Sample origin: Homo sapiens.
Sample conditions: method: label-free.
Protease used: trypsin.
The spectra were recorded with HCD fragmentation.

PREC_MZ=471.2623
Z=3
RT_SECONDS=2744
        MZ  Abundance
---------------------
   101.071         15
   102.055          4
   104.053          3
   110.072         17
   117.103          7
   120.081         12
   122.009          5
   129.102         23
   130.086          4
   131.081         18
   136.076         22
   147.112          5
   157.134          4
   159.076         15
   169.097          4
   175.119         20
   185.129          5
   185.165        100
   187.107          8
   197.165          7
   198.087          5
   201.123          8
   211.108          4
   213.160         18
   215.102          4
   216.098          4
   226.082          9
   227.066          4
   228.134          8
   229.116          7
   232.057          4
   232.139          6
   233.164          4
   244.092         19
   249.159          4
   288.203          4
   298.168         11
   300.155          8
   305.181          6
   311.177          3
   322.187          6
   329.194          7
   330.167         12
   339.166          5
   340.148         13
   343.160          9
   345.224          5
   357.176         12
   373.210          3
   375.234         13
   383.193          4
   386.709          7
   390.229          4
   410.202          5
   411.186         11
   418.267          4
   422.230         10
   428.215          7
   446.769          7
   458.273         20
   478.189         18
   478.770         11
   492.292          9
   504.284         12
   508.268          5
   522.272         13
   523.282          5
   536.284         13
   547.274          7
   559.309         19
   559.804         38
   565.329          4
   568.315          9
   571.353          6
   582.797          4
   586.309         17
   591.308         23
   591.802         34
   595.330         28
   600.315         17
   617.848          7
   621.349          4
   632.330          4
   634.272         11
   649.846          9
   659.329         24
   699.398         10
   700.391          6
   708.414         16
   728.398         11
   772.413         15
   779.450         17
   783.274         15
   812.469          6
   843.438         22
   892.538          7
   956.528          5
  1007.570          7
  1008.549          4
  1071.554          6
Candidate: IVQDLALHM[+15.9949]SLR - confident, 99%
Modified residues: oxidation on M9
Formula: C61H106N18O18S
Precursor mass error: -0.2 ppm
Bond coverage: 11 of 11
Residues whose order the peaks leave open: none
Ions assigned: {"a2": 185.17, "y10-NH3²⁺": 591.80, "y5-CH4SO": 595.33, "y5": 659.33, "y10-H2O²⁺": 591.31, "y1": 175.12, "y4-CH4SO": 458.27, "b2": 213.16, "y7-CH4SO": 779.45, "imm(H)": 110.07, "y10²⁺": 600.32, "y6-CH4SO": 708.41, "imm(Q)": 101.07, "y6": 772.41, "y9²⁺": 536.28, "y3": 375.23, "y4": 522.27, "y5²⁺": 330.17, "int. QDL": 357.18, "y9-CH4SO²⁺": 504.28, "y8²⁺": 478.77, "y5-CH4SO²⁺": 298.17, "y7²⁺": 422.23, "int. VQD": 343.16, "y11²⁺": 649.85, "y10-CH4SO²⁺": 568.32, "int. DLA": 300.16, "y8-CH4SO": 892.54, "y6²⁺": 386.71, "int. QDLA": 428.22, "y8-CH4SO²⁺": 446.77, "y11-CH4SO²⁺": 617.85, "y9": 1071.55, "int. ALH": 322.19, "y8": 956.53, "y2": 288.20, "y7-CH4SO²⁺": 390.23, "imm(M)": 104.05}